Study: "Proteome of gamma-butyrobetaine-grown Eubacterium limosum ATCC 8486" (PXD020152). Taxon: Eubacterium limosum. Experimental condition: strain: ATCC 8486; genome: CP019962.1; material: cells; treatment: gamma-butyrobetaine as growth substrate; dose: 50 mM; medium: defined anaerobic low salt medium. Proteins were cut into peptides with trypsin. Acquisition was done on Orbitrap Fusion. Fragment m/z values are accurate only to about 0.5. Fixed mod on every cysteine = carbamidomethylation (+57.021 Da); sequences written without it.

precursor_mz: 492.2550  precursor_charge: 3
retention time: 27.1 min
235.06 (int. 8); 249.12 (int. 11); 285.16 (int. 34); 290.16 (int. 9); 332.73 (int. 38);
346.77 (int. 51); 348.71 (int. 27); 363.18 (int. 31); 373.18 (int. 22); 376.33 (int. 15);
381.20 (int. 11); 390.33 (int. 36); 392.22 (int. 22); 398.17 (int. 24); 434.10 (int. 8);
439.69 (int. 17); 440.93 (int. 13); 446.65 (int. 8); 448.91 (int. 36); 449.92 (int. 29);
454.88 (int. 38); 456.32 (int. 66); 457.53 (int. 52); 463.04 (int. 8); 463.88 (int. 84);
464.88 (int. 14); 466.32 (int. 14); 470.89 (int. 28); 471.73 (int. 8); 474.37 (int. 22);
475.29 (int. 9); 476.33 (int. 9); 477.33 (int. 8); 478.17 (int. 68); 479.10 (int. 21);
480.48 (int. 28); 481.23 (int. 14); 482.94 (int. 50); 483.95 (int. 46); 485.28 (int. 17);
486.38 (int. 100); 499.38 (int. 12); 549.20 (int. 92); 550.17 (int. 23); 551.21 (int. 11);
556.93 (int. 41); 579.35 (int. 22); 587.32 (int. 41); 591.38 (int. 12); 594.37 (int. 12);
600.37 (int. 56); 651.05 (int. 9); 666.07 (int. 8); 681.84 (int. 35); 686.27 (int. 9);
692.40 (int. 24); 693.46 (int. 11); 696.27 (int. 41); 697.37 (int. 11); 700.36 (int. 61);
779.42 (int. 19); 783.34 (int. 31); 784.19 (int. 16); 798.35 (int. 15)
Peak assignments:
363.18  y3 +GMR
478.17  y4 +D
549.20  y5 +A
696.27  y6 +F
348.71  y6^2
783.34  y7 +S
392.22  y7^2
448.91  y8^2 +L
381.20  b3 +KHD
579.35  b5 +VV
290.16  b5^2
692.40  b6 +L
346.77  b6^2
779.42  b7 +S
390.33  b7^2
463.88  b8^2 +F
499.38  b9^2 +A
556.93  b10^2 +D
651.05  b12^2 +GM
249.12  b2-NH3
486.38  prec-H2O^3
479.10  y4 iso1
550.17  y5 iso1
693.46  b6 iso1
697.37  y6 iso1
784.19  y7 iso1
Top hit: KHDVVLSFADGMR
Confidence: 0.99
Alternatives: none close
Monoisotopic mass: 1473.7398 Da